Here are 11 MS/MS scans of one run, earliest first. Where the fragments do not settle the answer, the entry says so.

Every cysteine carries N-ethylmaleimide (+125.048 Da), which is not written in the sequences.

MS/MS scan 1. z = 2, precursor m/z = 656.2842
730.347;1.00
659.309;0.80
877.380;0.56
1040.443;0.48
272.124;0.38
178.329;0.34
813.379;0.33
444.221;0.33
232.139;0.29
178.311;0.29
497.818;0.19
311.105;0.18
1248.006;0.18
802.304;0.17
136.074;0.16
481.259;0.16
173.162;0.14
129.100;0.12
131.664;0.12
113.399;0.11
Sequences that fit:
#1 DGVYM(+15.99)AGGTPDGR [0.99]
Fragment ions: immonium Y at 136.074, y2+ at 232.139, b3+ at 272.124, internal-YM(+15.99) at 311.105, y4+ at 444.221, y7+ at 659.309, y8+ at 730.347, y9-CH4SO+ at 813.379, y9+ at 877.380, y10+ at 1040.443

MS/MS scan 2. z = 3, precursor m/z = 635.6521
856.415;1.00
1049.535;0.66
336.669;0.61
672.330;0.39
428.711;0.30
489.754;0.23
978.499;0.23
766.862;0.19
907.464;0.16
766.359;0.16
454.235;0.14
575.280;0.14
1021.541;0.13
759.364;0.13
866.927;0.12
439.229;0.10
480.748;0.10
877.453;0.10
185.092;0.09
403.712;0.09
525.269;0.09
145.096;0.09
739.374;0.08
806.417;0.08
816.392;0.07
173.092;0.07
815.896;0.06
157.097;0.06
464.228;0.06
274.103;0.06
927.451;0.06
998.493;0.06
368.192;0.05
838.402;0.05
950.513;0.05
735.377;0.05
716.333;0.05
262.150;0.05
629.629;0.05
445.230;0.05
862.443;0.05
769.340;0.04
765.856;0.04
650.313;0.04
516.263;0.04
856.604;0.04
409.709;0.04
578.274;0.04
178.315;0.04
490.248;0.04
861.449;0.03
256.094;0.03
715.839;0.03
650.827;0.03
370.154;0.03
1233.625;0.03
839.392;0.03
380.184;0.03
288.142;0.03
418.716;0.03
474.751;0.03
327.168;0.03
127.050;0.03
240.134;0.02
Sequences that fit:
#1 TAPRPESPAAAPSPPSESR [0.99]
Fragment ions: a2+ at 145.096, internal-SP-CO at 157.097, b2+ at 173.092, internal-SP at 185.092, internal-PAA at 240.134, y2+ at 262.150, y5++ at 288.142, internal-SPAA at 327.168, y6++ at 336.669, y7++ at 380.184, b8-H2O++ at 409.709, b8++ at 418.716, y8++ at 428.711, b9-H2O++ at 445.230, b9++ at 454.235, y9++ at 464.228, b10-H2O++ at 480.748, b10++ at 489.754, b11-H2O++ at 516.263, b11++ at 525.269, y5+ at 575.280, y6+ at 672.330, b7+ at 739.374, y7+ at 759.364, y8-H2O+ at 838.402, y8-NH3+ at 839.392, y8+ at 856.415, y17++ at 866.927, b9+ at 907.464, y9+ at 927.451, b10+ at 978.499, y10+ at 998.493, a11+ at 1021.541, b11+ at 1049.535, b13+ at 1233.625

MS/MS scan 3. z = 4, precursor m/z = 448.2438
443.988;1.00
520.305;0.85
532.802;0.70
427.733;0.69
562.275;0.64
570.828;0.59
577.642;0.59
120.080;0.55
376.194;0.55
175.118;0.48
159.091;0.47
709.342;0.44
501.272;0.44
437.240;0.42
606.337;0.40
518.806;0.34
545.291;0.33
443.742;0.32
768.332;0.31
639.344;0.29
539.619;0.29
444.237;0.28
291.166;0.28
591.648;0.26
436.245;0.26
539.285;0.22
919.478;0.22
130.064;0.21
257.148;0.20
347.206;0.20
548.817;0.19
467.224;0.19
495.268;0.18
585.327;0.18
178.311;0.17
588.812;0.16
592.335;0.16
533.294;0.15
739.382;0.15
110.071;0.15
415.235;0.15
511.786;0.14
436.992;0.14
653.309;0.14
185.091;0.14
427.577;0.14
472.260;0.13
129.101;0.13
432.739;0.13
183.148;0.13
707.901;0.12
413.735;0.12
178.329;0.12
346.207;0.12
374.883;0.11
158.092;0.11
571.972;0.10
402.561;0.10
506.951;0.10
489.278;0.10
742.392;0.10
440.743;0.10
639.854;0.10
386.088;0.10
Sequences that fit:
#1 RRAETTRPIFWSNR [0.99]
Fragment ions: immonium F at 120.080, y1-NH3+ at 158.092, immonium W at 159.091, y1+ at 175.118, b4++ at 257.148, b7+++ at 291.166, y3+ at 376.194, b7-NH3++ at 427.733, b7++ at 436.245, parent-H2O++++ at 443.742, parent-NH3++++ at 443.988, parent-NH3++++ isotope at 444.237, b11+++ at 472.260, b12+++ at 501.272, b9-NH3++ at 532.802, b13+++ at 539.285, b13+++ isotope at 539.619, y13+++ at 545.291, y4+ at 562.275, y9++ at 588.812, b10-NH3++ at 606.337, y10++ at 639.344, y5+ at 709.342, y12++ at 739.382, b12-H2O++ at 742.392, y7+ at 919.478

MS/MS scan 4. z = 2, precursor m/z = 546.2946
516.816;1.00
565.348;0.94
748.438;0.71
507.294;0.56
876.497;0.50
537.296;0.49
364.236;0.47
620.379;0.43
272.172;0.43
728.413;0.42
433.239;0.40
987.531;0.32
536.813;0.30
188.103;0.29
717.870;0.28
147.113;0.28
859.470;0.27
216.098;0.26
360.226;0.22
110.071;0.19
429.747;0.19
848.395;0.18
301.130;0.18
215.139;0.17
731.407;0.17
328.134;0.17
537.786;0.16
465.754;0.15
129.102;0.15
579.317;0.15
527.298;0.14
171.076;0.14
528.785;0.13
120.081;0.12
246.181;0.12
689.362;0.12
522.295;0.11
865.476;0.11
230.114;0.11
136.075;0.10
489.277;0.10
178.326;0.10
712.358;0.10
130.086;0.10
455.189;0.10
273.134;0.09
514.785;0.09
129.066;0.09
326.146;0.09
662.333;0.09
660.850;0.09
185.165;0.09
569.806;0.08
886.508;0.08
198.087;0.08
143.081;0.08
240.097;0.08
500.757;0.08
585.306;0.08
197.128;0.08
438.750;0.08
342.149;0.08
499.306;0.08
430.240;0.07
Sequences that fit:
#1 NTQQIFNVK [0.99]
Fragment ions: immonium F at 120.081, y1-H2O+ at 129.102, y1-NH3+ at 130.086, y1+ at 147.113, a2+ at 188.103, b2-H2O+ at 198.087, b2+ at 216.098, y2+ at 246.181, b3-H2O+ at 326.146, y3+ at 360.226, y7-NH3++ at 430.240, y7++ at 438.750, b4-NH3+ at 455.189, y8++ at 489.277, y4+ at 507.294, parent-H2O++ at 537.296, parent-NH3++ at 537.786, b5+ at 585.306, y5+ at 620.379, y6-NH3+ at 731.407, y6+ at 748.438, y7-NH3+ at 859.470, y7+ at 876.497

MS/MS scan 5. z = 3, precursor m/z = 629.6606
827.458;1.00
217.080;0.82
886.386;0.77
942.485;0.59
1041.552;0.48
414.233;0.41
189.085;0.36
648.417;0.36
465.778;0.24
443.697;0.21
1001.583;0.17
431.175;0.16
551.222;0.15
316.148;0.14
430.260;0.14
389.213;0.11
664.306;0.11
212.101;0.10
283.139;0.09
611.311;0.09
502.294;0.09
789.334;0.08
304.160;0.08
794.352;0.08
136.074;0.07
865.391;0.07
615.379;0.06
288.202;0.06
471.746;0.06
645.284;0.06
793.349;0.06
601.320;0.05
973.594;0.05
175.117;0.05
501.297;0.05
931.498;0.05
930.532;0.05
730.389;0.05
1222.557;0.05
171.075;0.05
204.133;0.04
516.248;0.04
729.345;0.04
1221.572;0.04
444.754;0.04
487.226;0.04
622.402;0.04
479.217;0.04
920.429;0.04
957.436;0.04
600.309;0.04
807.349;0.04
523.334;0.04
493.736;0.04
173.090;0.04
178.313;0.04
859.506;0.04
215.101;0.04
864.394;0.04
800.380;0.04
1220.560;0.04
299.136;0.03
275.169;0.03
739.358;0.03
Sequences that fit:
#1 ARLPPLPNAAPGSPEDER [0.90]
Fragment ions: y1+ at 175.117, internal-PNA at 283.139, y2+ at 304.160, b8++ at 430.260, y8++ at 443.697, b9++ at 465.778, y9++ at 479.217, b10++ at 501.297, y5+ at 645.284, b6+ at 648.417, y7+ at 789.334, b8+ at 859.506, y8+ at 886.386, y9+ at 957.436, a10+ at 973.594, b10+ at 1001.583
Looks chimeric with: SEVDPDIINAGK/2 at m/z 629.32, with y2+ at 204.133, b2+ at 217.080, y3+ at 275.169, b3+ at 316.148, y4+ at 389.213, b4+ at 431.175, y5+ at 502.294, y6+ at 615.379, y8+ at 827.458, y9+ at 942.485, y10+ at 1041.552

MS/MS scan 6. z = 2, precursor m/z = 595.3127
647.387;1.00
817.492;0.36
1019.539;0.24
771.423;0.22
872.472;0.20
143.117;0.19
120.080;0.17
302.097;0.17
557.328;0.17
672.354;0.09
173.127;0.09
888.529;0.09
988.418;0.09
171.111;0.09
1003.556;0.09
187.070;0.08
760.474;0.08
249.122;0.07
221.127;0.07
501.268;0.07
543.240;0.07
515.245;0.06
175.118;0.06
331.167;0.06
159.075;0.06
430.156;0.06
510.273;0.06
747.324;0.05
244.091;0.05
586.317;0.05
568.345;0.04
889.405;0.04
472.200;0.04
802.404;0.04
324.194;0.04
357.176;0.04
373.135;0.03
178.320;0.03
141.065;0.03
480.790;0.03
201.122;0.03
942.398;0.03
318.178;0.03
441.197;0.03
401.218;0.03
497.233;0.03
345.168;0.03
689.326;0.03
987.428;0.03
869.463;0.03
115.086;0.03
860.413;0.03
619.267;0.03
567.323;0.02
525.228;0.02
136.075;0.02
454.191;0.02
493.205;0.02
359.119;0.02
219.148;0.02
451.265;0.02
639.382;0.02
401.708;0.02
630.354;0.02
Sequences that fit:
#1 ADDAGLPVYLR [0.99]
Fragment ions: immonium Y at 136.075, internal-GL-CO at 143.117, a2+ at 159.075, internal-GL at 171.111, y1+ at 175.118, b2+ at 187.070, internal-DAG at 244.091, b3+ at 302.097, y5++ at 324.194, internal-DAGL at 357.176, internal-DDAG at 359.119, b4+ at 373.135, b5+ at 430.156, y3+ at 451.265, a6+ at 515.245, b6-H2O+ at 525.228, b6+ at 543.240, y5-NH3+ at 630.354, y5+ at 647.387, y6+ at 760.474, y7+ at 817.492, y8+ at 888.529, y9+ at 1003.556

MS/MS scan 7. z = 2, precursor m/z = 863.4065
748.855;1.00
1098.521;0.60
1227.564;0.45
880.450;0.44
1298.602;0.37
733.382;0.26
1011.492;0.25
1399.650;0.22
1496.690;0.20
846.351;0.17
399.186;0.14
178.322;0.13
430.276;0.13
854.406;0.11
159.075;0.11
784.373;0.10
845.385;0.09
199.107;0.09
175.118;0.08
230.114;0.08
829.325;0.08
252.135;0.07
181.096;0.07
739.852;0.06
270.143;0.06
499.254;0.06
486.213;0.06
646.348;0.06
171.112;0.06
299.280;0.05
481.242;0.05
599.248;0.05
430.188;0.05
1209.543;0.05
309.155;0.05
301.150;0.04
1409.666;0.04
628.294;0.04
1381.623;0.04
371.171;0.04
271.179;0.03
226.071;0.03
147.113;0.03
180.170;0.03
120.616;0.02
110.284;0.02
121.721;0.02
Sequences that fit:
#1 TGAPTAESMFSTDAALR [0.99]
Fragment ions: b2+ at 159.075, internal-PT-CO at 171.112, y1+ at 175.118, internal-PT-H2O at 181.096, internal-PT at 199.107, b3+ at 230.114, internal-APT-H2O at 252.135, internal-APT at 270.143, y2-NH3+ at 271.179, b4-H2O+ at 309.155, internal-PTAE at 399.186, y4+ at 430.276, b6-H2O+ at 481.242, b6+ at 499.254, b7+ at 628.294, y6+ at 646.348, y7+ at 733.382, y14-H2O++ at 739.852, y14++ at 748.855, y15++ at 784.373, parent-H2O++ at 854.406, y8+ at 880.450, y9+ at 1011.492, y10+ at 1098.521, y11-H2O+ at 1209.543, y11+ at 1227.564, y12+ at 1298.602, y13+ at 1399.650, y14+ at 1496.690

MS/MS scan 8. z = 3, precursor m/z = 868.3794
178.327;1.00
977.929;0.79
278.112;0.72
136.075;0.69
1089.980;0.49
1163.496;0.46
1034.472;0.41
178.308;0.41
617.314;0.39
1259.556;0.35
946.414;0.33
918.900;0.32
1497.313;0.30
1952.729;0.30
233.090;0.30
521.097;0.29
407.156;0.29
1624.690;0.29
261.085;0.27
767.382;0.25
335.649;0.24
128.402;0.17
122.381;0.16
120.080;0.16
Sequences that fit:
#1 YNEELTQTFMSANQCTGFHTR [0.90]
Fragment ions: immonium F at 120.080, immonium Y at 136.075, b2-NH3+ at 261.085, b2+ at 278.112, b3+ at 407.156, y5+ at 617.314, y15-NH3++ at 918.900, y7+ at 946.414, y16++ at 977.929, y17++ at 1034.472, y18-H2O++ at 1089.980, y19++ at 1163.496, y10+ at 1259.556, y13+ at 1624.690

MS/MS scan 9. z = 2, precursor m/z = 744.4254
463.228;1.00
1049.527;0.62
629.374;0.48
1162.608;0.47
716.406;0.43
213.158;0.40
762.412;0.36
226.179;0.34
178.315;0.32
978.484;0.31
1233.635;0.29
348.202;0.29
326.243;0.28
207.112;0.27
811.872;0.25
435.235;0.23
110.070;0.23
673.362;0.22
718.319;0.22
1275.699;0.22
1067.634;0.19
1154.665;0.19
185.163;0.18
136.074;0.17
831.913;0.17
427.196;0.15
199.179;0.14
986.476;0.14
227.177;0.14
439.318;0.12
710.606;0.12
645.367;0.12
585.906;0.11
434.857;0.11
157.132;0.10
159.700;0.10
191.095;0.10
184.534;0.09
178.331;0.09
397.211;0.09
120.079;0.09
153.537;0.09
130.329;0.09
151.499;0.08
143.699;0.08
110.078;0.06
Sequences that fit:
#1 IVLIASEPLTFER [0.90]
Fragment ions: immonium F at 120.079, a2+ at 185.163, b2+ at 213.158, b3+ at 326.243, y6+ at 762.412, y8+ at 978.484, y9+ at 1049.527, y10+ at 1162.608, y11+ at 1275.699

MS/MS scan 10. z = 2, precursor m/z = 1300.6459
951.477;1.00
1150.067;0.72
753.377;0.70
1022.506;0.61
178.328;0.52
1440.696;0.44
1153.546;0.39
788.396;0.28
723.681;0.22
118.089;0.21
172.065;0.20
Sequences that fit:
#1 VTTPQTSFAGAVSSIMAPTPPGEEPK [0.60]
#2 other [0.40]
Fragment ions: y7+ at 753.377, y9+ at 951.477, y10+ at 1022.506, y23++ at 1150.067, y11+ at 1153.546, y14+ at 1440.696

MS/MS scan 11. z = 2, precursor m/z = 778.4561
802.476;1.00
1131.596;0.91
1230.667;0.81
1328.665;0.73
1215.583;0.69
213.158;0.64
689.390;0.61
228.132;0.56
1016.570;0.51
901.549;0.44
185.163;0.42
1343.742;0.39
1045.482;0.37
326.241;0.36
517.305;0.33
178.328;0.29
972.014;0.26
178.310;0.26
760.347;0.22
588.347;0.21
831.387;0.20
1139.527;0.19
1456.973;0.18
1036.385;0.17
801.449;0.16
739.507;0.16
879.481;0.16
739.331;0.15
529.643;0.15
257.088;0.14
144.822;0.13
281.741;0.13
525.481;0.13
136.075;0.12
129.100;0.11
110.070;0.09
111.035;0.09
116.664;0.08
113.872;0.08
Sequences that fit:
#1 VLIVDDVITAGTAIR [0.99]
Fragment ions: a2+ at 185.163, b2+ at 213.158, b3+ at 326.241, y5+ at 517.305, y6+ at 588.347, y7+ at 689.390, y8+ at 802.476, y9+ at 901.549, y10+ at 1016.570, y11+ at 1131.596, y12+ at 1230.667, y13+ at 1343.742

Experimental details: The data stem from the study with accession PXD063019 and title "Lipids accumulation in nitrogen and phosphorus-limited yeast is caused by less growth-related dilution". Species listed for the study: Yarrowia lipolytica and Rhodotorula toruloides. The sample: strain: IFO0880; material: cells; method: label-free data-dependent acquisition, Orbitrap Fusion Lumos. The digesting enzyme was trypsin. Method used for fragmentation: HCD.